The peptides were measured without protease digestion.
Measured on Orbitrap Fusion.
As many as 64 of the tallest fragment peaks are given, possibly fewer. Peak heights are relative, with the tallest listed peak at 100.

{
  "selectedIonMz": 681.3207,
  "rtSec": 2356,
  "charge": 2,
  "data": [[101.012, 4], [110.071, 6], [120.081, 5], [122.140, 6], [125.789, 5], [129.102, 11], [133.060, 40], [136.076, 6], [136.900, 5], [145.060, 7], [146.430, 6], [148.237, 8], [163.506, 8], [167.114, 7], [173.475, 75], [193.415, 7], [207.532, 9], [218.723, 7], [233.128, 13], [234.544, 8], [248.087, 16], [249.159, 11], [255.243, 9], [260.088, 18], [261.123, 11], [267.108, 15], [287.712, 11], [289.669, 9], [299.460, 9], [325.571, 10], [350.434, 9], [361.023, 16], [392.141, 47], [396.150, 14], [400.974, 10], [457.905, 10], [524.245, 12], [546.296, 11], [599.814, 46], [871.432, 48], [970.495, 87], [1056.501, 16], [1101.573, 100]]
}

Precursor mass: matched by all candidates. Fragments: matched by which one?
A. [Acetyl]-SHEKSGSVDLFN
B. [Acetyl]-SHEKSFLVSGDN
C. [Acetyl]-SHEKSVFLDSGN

B ([Acetyl]-SHEKSFLVSGDN).

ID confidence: 99%
Assignments: b(8) (970.495), b(7) (871.432), y(4) (392.141), y(1) (133.060), internal-SGD (260.088), y(2) (248.087), b(2) (267.108), b(3) (396.150), b(4) (524.245), imm. H (110.071), imm. F (120.081)